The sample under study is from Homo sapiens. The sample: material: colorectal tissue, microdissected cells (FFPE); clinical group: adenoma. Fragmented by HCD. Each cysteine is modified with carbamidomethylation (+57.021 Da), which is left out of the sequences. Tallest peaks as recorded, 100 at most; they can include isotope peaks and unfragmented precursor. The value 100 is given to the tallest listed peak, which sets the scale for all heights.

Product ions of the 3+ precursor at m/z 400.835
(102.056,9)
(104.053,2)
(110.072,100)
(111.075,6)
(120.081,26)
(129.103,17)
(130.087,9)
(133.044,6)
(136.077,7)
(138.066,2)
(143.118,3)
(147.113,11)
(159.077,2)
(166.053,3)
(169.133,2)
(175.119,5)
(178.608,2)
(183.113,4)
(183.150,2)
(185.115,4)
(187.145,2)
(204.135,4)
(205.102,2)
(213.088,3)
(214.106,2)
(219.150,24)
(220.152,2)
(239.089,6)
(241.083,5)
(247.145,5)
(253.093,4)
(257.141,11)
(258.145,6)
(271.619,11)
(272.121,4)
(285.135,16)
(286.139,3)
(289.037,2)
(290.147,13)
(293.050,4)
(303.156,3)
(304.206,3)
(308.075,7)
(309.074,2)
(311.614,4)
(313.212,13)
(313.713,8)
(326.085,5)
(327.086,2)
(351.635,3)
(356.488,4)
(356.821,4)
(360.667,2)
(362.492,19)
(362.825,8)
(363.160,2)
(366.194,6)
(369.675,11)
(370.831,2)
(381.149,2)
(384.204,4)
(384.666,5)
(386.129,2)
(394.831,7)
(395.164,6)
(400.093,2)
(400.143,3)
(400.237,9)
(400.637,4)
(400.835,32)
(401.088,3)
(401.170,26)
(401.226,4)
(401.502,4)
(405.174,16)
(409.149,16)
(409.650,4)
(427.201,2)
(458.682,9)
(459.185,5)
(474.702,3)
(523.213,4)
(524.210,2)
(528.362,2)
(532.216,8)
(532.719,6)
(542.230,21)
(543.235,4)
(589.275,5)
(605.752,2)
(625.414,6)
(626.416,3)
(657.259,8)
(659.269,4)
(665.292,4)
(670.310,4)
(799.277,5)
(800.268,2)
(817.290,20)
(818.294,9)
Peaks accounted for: 290.15 y2, 405.17 y3, 542.23 y4, 271.62 y4^2, 657.26 y5, 817.29 y6, 409.15 y6^2, 458.68 y7^2, 532.22 y8^2, 285.14 b2, 384.20 b3, 799.28 y6-18, 800.27 y6-17, 523.21 y8-18^2, 366.19 b3-18, 257.14 a2, 394.83 precursor-18^3, 400.84 precursor^3, 219.15 internal FV-28, 247.15 internal FV, 253.09 internal DH, 110.07 imm H, 120.08 imm F, 133.04 imm C(cam), 111.08 imm H M+1, 220.15 internal FV-28 M+1, 272.12 y4^2 M+1, 286.14 b2 M+1, 395.16 precursor-18^3 M+1, 401.17 precursor^3 M+1, 401.50 precursor^3 M+2, 409.65 y6^2 M+1, 459.19 y7^2 M+1, 532.72 y8^2 M+1, 543.24 y4 M+1, 818.29 y6 M+1
Sequences that fit: {"HFVCDHDRD": "firm"}
Modifications: only the fixed ones
Formula: C49H69N17O17S
Matched intensity: 61%
From protein: Prolow-density lipoprotein receptor-related protein 1 (LRP1, Q07954)
Position in protein: 2834-2842
Species: Homo sapiens
Residues whose order the peaks leave open: R8-D9